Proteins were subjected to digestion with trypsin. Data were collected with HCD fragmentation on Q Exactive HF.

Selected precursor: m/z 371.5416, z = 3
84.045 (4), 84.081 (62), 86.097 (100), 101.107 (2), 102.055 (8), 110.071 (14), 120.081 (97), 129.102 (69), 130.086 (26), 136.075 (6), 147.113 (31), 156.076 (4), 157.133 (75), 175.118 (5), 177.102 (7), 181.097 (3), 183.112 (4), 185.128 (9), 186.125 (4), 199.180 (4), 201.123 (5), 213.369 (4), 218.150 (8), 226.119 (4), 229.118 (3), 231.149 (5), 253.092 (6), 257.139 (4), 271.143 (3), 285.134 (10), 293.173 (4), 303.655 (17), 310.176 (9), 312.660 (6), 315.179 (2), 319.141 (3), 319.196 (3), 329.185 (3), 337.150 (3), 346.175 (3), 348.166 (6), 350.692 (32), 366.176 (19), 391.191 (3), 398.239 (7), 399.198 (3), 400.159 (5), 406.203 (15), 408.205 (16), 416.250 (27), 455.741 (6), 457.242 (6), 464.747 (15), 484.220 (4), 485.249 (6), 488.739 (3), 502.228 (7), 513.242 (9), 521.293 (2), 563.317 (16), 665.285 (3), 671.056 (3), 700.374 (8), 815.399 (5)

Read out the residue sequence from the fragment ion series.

The neutral mass calculated from the precursor m/z 371.5416 and charge 3+ is 1111.603 Da.

y series, read from the C-terminus, starting from water plus a proton (19.018):
y1 147.113: +128.095 = K
y2 218.150: +71.037 = A
y3 319.196: +101.046 = T
y4 416.250: +97.054 = P
y5 563.317: +147.067 = F
y6 700.374: +137.057 = H
y7 815.399: +115.025 = D
Step from the last y ion to MH+: 297.21 = an open gap

These singly charged ions give only part of the sequence: {297.21}DHFPTAK.

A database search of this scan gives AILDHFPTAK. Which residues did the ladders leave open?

AIL accounts for the 297.21 gap (calc. 297.205).
The peptide's calculated mass is 1111.603 Da.

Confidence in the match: firm, 99%
Matched peaks: 84.081 K-NH3 immonium | 86.097 L/I immonium | 101.107 K immonium | 110.071 H immonium | 120.081 F immonium | 129.102 y1-H2O | 130.086 y1-NH3 | 147.113 y1 | 157.133 a2 | 185.128 b2 | 201.123 y2-NH3 | 218.150 y2 | 229.118 LD internal | 253.092 DH internal | 257.139 HF-CO internal | 285.134 HF internal | 319.196 y3 | 346.175 FPT internal | 350.692 y6++ | 366.176 LDH internal | 398.239 y4-H2O | 399.198 y7-H2O++ | 400.159 DHF internal | 408.205 y7++ | 416.250 y4 | 455.741 y8-H2O++ | 464.747 y8++ | 513.242 LDHF internal | 521.293 y9++ | 563.317 y5 | 700.374 y6 | 815.399 y7